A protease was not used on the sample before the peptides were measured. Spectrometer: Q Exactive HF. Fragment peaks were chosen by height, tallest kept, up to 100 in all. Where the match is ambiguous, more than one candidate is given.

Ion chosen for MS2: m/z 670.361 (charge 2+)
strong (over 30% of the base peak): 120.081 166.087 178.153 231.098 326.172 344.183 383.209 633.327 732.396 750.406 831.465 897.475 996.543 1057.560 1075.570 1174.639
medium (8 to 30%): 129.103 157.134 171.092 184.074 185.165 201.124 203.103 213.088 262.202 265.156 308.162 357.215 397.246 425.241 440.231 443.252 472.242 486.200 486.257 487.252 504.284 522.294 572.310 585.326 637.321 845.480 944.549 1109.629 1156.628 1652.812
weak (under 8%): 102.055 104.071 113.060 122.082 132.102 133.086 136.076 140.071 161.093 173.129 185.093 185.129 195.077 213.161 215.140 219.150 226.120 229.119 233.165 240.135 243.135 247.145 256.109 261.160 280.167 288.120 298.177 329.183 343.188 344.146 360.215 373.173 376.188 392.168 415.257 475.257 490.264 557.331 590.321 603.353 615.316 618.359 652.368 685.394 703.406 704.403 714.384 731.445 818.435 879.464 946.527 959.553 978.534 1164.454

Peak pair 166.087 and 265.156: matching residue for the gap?
Measured gap 99.069 versus residue mass 99.068: a match to valine (V).

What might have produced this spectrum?
ETIVFLDKEVF (near certain)

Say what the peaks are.
166.087 → y1
265.156 → y2
522.294 → y4
637.321 → y5
750.406 → y6
897.475 → y7
996.543 → y8
1109.629 → y9
231.098 → b2
344.183 → b3
443.252 → b4
590.321 → b5
703.406 → b6
818.435 → b7
946.527 → b8
1075.570 → b9
1174.639 → b10
247.145 → y2-H2O
376.188 → y3-H2O
504.284 → y4-H2O
732.396 → y6-H2O
879.464 → y7-H2O
978.534 → y8-H2O
490.264 → y8-NH3++
213.088 → b2-H2O
326.172 → b3-H2O
425.241 → b4-H2O
572.310 → b5-H2O
685.394 → b6-H2O
1057.560 → b9-H2O
1156.628 → b10-H2O
102.055 → a1
203.103 → a2
415.257 → a4
185.165 → int IV-CO
201.124 → int LD-CO
213.161 → int IV
215.140 → int TI
229.119 → int LD
233.165 → int FL-CO
261.160 → int FL
357.215 → int LDK
373.173 → int DKE
472.242 → int DKEV
475.257 → int VFLD
486.257 → int LDKE
120.081 → F immonium